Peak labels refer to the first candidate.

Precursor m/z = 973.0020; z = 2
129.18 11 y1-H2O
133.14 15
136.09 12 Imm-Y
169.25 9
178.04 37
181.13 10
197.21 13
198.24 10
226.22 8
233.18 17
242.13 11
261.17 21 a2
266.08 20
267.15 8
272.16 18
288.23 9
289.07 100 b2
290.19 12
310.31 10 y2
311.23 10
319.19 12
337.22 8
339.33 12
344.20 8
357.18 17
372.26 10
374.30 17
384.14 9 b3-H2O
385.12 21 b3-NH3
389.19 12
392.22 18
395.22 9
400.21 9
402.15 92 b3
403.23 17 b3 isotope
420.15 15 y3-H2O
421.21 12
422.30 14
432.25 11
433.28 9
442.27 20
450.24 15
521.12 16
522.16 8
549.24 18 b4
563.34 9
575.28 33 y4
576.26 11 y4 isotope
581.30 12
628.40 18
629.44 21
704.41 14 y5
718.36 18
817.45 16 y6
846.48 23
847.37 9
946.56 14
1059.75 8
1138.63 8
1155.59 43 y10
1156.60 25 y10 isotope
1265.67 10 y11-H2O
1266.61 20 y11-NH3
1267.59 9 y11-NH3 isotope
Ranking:
* C[Carbamidomethyl]QLFIQPAGILEHQYK | 99%
Precursor error: -1.7 ppm
Share of listed intensity explained: 46%
Backbone bonds with an ion: 8 of 15
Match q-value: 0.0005
Organism: Homo sapiens

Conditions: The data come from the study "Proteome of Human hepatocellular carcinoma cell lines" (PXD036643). Taxonomy: Homo sapiens. Protease: trypsin. Mass spectrometer Q Exactive HF, fragmentation HCD. Fragments were measured at unit resolution, so match them within 0.5 m/z.